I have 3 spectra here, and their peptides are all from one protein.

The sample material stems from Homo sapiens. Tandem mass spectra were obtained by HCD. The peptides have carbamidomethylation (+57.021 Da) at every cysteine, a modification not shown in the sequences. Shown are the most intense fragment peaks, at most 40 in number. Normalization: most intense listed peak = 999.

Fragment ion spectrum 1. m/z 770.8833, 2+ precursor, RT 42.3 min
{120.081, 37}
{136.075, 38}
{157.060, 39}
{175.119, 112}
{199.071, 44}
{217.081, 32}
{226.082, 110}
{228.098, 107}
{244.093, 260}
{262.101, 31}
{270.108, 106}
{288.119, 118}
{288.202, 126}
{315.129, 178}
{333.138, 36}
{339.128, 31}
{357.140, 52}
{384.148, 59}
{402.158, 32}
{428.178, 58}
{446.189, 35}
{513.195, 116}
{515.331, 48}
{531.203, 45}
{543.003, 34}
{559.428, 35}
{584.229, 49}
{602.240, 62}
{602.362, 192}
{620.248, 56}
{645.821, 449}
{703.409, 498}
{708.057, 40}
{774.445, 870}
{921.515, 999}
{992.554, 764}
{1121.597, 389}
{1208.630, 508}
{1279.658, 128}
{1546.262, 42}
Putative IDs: {"SSSASEAFATSNILR": 0.99}
Assignments: 175.119: y1 +R, 288.202: y2 +L, 515.331: y4 +NI, 602.362: y5 +S, 703.409: y6 +T, 774.445: y7 +A, 921.515: y8 +F, 992.554: y9 +A, 1121.597: y10 +E, 1208.630: y11 +S, 1279.658: y12 +A, 262.101: b3 +SSS, 333.138: b4 +A, 620.248: b7 +SEA, 157.060: b2-H2O, 244.093: b3-H2O, 315.129: b4-H2O, 402.158: b5-H2O, 531.203: b6-H2O, 602.240: b7-H2O, 199.071: int. SE-H2O, 217.081: int. SE, 270.108: int. ASE-H2O, 288.119: int. ASE, 120.081: F immonium

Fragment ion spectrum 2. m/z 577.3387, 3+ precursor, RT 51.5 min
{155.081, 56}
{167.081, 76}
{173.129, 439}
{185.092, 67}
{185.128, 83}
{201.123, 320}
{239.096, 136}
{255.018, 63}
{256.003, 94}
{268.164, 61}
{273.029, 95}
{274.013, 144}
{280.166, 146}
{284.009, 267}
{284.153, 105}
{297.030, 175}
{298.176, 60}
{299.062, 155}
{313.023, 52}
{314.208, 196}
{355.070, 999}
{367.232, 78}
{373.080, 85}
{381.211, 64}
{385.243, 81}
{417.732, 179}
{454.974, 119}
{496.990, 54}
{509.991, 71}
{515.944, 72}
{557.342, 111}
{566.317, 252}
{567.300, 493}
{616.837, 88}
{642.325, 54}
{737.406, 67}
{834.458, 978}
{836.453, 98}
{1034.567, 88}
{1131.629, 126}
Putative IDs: {"SLLALTPSLPGLPASHR": 0.99}
Assignments: 567.300: y5, 284.153: y5^2+, 737.406: y7 +GL, 834.458: y8 +P, 417.732: y8^2+, 1034.567: y10 +SL, 1131.629: y11 +P, 566.317: y11^2+, 616.837: y12^2+ +T, 201.123: b2 +SL, 314.208: b3 +L, 385.243: b4 +A, 367.232: b4-H2O, 173.129: a2, 155.081: int. PG, 167.081: int. PS-H2O, 185.092: int. PS, 185.128: int. LA, 268.164: int. LPG, 280.166: int. PSL-H2O, 298.176: int. PSL

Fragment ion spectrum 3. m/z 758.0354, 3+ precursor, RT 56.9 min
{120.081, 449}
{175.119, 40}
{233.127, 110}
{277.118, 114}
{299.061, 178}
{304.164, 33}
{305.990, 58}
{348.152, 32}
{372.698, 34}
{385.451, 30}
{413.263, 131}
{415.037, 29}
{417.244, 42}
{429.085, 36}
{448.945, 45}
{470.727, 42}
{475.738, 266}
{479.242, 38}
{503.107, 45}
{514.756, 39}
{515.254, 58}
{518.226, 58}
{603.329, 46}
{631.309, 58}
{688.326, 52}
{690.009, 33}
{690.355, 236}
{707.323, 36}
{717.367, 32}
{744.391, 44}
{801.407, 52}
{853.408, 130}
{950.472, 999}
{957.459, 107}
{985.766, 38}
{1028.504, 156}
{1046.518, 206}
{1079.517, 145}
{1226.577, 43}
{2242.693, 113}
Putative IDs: {"LPAGYELGSSAFEPYSWLER": 0.99}
Assignments: 175.119: y1 +R, 304.164: y2 +E, 417.244: y3 +L, 603.329: y4 +W, 690.355: y5 +S, 853.408: y6 +Y, 950.472: y7 +P, 475.738: y7^2+, 1079.517: y8 +E, 1226.577: y9 +F, 631.309: b6, 744.391: b7 +L, 801.407: b8 +G, 1046.518: b11 +SSA, 957.459: b10-H2O, 1028.504: b11-H2O, 277.118: int. FE, 348.152: int. AFE, 518.226: int. PAGYE, 120.081: F immonium

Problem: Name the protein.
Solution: Ventral anterior homeobox 2 (VAX2, Q9UIW0).

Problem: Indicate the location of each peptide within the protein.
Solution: SSSASEAFATSNILR (170-184), SLLALTPSLPGLPASHR (199-215), LPAGYELGSSAFEPYSWLER (258-277).

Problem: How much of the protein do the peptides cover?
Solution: 52 of the 290 residues, or 18%.